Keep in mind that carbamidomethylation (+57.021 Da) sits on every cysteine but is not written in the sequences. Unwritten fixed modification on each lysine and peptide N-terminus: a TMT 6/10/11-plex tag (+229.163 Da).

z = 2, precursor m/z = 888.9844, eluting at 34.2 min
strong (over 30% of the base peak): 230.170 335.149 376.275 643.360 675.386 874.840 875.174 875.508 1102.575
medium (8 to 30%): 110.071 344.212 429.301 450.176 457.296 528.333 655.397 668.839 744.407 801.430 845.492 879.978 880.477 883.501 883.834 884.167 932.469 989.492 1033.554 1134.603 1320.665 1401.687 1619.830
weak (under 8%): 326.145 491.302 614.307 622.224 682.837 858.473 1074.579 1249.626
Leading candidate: NIADTGMGIPSDK
Match probability: 99%
Alternative assignments: none found
Mods: only the fixed ones | Molecular formula: C70[13C]8H131N17[15N]2O25S | Theoretical neutral mass: 1775.9493 Da | Precursor error: +2.8 ppm | Explained intensity: 65% | Cleavages seen: 11 of 12 | Peptide ends: one end was not made by the enzyme | Order not shown by the fragments: P10-S11
Peak labels: intact tag = 230.170, b1 = 344.212, y1 = 376.275, a2 = 429.301, b2 = 457.296, y2 = 491.302, b3 = 528.333, b4 = 643.360, y4 = 675.386, b5 = 744.407, b6 = 801.430, y6 = 845.492, prec-H2O^2+ = 879.978, prec-H2O^2+ isotope = 880.477, b7 = 932.469, b8 = 989.492, y8 = 1033.554, a9 = 1074.579, b9 = 1102.575, y9 = 1134.603, y10 = 1249.626, y11 = 1320.665, b12 = 1401.687

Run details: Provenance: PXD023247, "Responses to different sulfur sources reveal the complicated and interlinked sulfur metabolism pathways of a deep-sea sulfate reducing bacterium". Sampled organism(s): Oceanidesulfovibrio marinus. Conditions of this sample: run type: fraction series; strain: CS1; material: cells. The protein sample was treated with trypsin for digestion. Data were collected with HCD fragmentation on Q Exactive Plus.